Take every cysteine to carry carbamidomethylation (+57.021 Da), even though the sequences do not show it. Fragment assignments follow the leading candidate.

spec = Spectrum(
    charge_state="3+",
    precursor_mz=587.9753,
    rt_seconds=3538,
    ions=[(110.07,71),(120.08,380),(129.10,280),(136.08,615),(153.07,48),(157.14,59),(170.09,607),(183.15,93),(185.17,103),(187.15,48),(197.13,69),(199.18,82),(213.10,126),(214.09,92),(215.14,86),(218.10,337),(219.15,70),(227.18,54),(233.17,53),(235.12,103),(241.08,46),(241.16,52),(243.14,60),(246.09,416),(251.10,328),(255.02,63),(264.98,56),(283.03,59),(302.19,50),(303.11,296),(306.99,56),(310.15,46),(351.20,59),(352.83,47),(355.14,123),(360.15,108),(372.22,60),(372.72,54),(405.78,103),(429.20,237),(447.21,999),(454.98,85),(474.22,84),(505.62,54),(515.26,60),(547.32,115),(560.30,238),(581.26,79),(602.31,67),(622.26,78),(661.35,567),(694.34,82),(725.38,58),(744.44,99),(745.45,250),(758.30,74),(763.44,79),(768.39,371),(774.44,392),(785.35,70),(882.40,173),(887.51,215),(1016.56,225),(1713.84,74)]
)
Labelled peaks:
y2: 213.10
y4: 447.21
y5: 560.30
y6: 661.35
y7: 774.44
y8: 887.51
y9: 1016.56
b2: 246.09
b3: 303.11
y4-H2O: 429.20
a2: 218.10
H immonium: 110.07
Likeliest peptide: NMGVSSGLELITLPHGH (high); else NMGVSSGLELLTLPHGH (very low)
Leucine and isoleucine cannot be told apart here.
Mods: none
Elemental formula: C76H124N22O24S
Error: +9.1 ppm
Share of listed intensity explained: 40%
Backbone bonds with an ion: 9 of 16
Neutral mass: 1760.904 Da
Order taken from the database: N1-M2, V4-L8, P14-H15, G16-H17

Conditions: Taxon: Homo sapiens. Fragmentation by HCD.